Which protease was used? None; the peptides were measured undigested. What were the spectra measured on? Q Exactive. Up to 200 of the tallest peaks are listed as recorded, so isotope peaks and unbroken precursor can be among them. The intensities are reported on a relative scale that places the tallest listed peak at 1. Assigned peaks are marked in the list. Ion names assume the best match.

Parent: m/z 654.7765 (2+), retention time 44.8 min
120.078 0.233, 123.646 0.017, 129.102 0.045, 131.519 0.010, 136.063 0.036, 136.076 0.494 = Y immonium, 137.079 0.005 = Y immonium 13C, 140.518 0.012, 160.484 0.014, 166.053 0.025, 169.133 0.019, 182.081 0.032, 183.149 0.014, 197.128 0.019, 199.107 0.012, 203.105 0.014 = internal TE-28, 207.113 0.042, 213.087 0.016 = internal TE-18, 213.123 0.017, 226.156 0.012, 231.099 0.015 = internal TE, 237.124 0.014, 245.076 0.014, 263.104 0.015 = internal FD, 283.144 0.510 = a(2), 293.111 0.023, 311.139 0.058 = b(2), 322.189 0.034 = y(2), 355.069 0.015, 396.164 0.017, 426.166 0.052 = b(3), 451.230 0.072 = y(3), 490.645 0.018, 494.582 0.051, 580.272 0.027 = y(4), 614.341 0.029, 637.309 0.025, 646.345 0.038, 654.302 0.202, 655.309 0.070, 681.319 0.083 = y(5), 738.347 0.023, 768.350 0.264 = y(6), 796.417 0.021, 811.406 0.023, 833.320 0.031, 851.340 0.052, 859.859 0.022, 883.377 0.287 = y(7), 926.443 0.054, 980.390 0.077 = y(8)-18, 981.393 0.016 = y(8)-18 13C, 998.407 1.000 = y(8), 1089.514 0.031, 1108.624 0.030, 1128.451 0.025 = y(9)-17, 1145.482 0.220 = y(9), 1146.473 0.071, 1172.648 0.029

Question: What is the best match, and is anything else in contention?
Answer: YFDDSTEERF (0.99)

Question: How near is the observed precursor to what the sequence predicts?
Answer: The error is +6.0 ppm relative to the theoretical m/z of 654.7726.

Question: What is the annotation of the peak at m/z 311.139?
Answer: At m/z 311.139 the ion is b(2), which denotes the first 2 residues (YF), charge 1+.

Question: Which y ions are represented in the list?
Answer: y2, y3, y4, y5, y6, y7, y8 and y9.

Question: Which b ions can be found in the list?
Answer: b2 and b3.